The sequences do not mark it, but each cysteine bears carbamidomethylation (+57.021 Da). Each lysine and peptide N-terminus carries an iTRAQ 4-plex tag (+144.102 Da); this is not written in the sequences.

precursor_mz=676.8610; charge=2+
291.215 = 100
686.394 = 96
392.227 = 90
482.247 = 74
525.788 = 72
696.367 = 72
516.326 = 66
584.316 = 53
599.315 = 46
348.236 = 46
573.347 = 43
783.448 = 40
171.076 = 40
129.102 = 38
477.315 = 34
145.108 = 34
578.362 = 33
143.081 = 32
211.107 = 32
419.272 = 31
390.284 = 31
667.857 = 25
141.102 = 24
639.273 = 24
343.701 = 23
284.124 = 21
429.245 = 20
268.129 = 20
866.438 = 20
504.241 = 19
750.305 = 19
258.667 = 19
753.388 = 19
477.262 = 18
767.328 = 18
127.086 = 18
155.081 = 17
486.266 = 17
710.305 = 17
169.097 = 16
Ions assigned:
mz,ion
291.215,y1+
390.284,y2+
477.315,y3+
578.362,y4+
504.241,b3+
667.857,p-H2O++
145.108,intact tag
Likeliest peptide: ETEGDVTSVK, near certain
Modified residues: only the fixed ones
Precursor mass error: -0.0 ppm
Explained intensity: 19%
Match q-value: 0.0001
Taxon: Homo sapiens
Observed mass: 1351.707 Da
Order not shown by the fragments: E1-E3, G4-V6

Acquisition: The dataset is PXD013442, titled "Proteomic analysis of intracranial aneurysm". In terms of species, the sample is from Homo sapiens. Protease: trypsin. Fragmentation: HCD; instrument: LTQ Orbitrap.